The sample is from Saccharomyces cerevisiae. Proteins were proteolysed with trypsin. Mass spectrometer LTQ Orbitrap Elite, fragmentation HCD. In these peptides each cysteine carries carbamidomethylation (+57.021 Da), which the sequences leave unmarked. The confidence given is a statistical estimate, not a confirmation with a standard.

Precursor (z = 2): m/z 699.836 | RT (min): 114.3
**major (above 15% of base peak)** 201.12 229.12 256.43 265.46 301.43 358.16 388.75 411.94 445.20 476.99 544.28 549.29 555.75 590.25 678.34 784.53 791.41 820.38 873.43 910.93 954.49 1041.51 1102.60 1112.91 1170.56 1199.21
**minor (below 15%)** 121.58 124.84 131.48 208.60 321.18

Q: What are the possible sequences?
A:
* DIESYLEK(+100.02)SSK	highly likely

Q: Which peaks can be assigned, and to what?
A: 321.18: y3, 549.29: y4, 678.34: y5, 791.41: y6, 954.49: y7, 1041.51: y8, 1170.56: y9, 229.12: b2, 358.16: b3, 445.20: b4, 590.25: b5-H2O, 201.12: a2